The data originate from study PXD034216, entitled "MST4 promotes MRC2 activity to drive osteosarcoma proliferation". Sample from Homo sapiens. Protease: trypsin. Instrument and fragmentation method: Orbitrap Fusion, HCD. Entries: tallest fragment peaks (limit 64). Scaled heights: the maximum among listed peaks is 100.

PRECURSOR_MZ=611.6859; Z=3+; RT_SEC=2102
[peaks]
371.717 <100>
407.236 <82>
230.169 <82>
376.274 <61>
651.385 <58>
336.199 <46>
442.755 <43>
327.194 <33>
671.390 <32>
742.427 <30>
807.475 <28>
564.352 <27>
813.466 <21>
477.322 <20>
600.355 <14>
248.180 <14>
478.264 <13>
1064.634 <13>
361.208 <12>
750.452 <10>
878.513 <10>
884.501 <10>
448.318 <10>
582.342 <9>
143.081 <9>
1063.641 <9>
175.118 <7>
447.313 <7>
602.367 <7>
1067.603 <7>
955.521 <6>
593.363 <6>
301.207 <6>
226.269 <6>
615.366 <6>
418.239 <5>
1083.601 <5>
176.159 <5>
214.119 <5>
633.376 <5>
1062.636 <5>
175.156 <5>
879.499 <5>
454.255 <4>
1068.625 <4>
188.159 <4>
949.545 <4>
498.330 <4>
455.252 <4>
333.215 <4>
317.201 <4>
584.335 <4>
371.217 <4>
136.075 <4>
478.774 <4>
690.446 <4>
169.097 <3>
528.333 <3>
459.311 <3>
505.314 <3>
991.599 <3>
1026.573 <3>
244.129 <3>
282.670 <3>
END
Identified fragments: 376.274 is y1 | 477.322 is y2 | 564.352 is y3 | 651.385 is y4 | 750.452 is y5 | 807.475 is y6 | 878.513 is y7 | 949.545 is y8 | 301.207 is b1 | 600.355 is b4 | 671.390 is b5 | 742.427 is b6 | 813.466 is b7 | 884.501 is b8 | 1026.573 is b10 | 1083.601 is b11 | 459.311 is y2-18 | 633.376 is y4-18 | 582.342 is b4-18 | 214.119 is internal-AAA | 244.129 is internal-TAA | 230.169 is intact tag
Top candidate: (tmt)-APTTAAAAAAGVSSTK(tmt)
Match confidence: 99%
Modified residues: a TMT 6/10/11-plex tag on the N-terminus and a TMT 6/10/11-plex tag on K16 | Calculated mass: 1832.0409 Da | Share of listed intensity explained: 46% | From protein: Melanoma-associated antigen B2 (MAGEB2, O15479) | Position in protein: 65-80 | Protein's organism: Homo sapiens | Precursor neutral mass: 1832.036 Da | Order not fixed by the main ion series: P2-T4